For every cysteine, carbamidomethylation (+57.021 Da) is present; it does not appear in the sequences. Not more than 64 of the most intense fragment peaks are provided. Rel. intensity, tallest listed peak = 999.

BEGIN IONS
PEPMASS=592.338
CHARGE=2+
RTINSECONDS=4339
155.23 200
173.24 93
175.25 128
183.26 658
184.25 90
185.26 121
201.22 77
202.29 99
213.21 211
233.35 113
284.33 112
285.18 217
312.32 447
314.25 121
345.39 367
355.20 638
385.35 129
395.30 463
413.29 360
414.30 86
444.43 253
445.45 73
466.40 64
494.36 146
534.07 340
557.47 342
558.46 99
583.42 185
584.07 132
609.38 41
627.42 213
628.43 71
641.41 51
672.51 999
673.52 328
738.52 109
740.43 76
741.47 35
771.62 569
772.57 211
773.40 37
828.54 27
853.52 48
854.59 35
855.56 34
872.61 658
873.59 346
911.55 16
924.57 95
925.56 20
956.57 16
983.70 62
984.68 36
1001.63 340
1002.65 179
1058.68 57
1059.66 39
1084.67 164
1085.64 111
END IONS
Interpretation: [Delta:H(2)C(2)]-VGETVDLVGLR
Est. probability: 90%
Mods: an acetaldehyde adduct on the N-terminus
Matched intensity: 73%
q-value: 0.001
Measured neutral mass: 1182.661 Da
Identified fragments: y6 at 672.51; b2 at 183.26; y8 at 872.61; y7 at 771.62; b4-H2O at 395.30; b3 at 312.32; y3 at 345.39; b4 at 413.29; y8 M+1 at 873.59; y5 at 557.47; y9 at 1001.63; y6 M+1 at 673.52; y4 at 444.43; b6 at 627.42; y7 M+1 at 772.57; a2 at 155.23; parent-H2O++ at 583.42; y9 M+1 at 1002.65; b5-H2O at 494.36; a4 at 385.35; y1 at 175.25; a3 at 284.33; y5 M+1 at 558.46; b4 M+1 at 414.30; b7 at 740.43; y4 M+1 at 445.45; b6 M+1 at 628.43; y9-H2O at 983.70; y10 at 1058.68; b6-H2O at 609.38; y10 M+1 at 1059.66; b7 M+1 at 741.47

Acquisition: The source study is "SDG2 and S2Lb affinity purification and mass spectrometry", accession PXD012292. The sample material stems from Arabidopsis thaliana. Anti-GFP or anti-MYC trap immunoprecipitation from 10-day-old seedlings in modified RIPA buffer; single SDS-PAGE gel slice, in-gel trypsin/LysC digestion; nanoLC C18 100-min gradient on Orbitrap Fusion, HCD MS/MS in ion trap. Digestion of the proteins employed trypsin. MS/MS acquired on Orbitrap Fusion. Expect fragment mass errors of up to 0.5 m/z.